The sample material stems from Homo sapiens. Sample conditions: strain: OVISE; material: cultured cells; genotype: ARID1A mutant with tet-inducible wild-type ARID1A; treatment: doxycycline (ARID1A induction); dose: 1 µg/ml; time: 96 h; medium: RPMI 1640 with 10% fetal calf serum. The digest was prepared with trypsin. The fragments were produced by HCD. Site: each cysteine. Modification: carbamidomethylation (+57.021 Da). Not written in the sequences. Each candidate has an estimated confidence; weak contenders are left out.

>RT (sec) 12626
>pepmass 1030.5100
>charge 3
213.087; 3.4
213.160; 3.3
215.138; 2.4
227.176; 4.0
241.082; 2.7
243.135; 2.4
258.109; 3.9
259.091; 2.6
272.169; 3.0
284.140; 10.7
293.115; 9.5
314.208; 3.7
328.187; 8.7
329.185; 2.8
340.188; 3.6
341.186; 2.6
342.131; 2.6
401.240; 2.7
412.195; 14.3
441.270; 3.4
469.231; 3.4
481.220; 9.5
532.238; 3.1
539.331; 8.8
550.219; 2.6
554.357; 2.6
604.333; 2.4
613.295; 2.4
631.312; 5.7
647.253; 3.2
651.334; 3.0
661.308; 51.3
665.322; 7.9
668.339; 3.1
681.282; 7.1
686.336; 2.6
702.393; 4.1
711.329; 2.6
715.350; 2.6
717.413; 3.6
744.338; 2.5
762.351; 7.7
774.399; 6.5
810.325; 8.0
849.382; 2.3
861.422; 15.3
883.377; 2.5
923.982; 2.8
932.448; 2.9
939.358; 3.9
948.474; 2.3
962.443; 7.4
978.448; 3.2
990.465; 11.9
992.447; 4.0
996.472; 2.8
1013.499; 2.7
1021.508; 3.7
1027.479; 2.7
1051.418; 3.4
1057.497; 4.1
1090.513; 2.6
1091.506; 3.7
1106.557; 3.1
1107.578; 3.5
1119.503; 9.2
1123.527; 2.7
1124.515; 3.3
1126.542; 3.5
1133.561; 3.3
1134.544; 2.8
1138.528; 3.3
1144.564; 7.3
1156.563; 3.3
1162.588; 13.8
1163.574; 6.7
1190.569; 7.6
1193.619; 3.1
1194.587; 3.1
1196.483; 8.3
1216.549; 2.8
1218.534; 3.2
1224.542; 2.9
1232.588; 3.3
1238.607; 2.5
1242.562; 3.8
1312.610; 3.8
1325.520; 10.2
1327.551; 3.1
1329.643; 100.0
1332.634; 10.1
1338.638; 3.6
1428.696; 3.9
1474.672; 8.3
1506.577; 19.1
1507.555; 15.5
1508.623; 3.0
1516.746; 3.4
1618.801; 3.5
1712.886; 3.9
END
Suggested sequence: TVLSPGFTEVMPWQSVPLEESLPTCQR at M+1
Reliability: 85%
PTMs: only the fixed ones; Theoretical neutral mass: 3087.5045 Da; Bond coverage: 12 of 26; Organism: Homo sapiens; Neutral mass: 3088.508 Da (M+1 peak)
Fragment matches: 1329.643 -> y11, 661.308 -> y5, 861.422 -> y7, 412.195 -> internal PWQ, 1162.588 -> b11, 990.465 -> y8, 1119.503 -> y9, 665.322 -> y11^2, 1144.564 -> b11-18, 774.399 -> y6, 702.393 -> b7, 1428.696 -> y12, 1312.610 -> y11-17, 314.208 -> b3, 340.188 -> internal PLE, 469.231 -> internal PLEE, 1232.588 -> y10, 532.238 -> internal PGFTE, 1134.544 -> y19-18^2, 401.240 -> b4